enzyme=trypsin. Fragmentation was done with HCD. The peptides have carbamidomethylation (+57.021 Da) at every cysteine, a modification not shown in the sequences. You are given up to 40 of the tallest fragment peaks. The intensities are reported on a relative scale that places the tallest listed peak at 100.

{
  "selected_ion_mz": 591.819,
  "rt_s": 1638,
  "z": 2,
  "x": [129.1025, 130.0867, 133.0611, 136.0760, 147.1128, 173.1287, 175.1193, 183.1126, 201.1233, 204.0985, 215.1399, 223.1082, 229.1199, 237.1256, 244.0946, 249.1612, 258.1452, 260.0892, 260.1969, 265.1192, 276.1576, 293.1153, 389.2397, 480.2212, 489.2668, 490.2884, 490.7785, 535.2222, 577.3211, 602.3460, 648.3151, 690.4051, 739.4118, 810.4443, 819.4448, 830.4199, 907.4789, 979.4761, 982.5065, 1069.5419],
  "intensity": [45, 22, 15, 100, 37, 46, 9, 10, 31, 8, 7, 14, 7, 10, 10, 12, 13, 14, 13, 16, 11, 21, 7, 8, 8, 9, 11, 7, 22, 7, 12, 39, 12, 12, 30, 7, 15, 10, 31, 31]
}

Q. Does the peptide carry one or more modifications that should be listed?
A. None.

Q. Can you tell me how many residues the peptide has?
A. Its length is 10 residues.

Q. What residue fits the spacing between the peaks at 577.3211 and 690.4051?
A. Peak-to-peak difference 113.0840; matches leucine or isoleucine (L/I), residue mass 113.0841.

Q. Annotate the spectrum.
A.
  129.10 y1-18
  130.09 y1-17
  136.08 immonium Y
  147.11 y1
  173.13 a2
  183.11 b2-18
  201.12 b2
  215.14 internal-TL
  258.15 y2-18
  265.12 internal-YE-28
  276.16 y2
  293.12 internal-YE
  389.24 y3
  490.29 y4
  577.32 y5
  690.41 y6
  819.44 y7
  907.48 b8
  982.51 y8
  1069.54 y9

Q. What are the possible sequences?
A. LSYEISTLEK
Certainty: confident

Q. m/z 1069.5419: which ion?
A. Assignment for m/z 1069.5419: y9, i.e. the last 9 residues (SYEISTLEK), charge 1+.

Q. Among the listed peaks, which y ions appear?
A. y1, y2, y3, y4, y5, y6, y7, y8 and y9.

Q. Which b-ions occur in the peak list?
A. b2 and b8.

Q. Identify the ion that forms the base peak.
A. m/z 136.0760 is immonium Y: the immonium ion of tyrosine.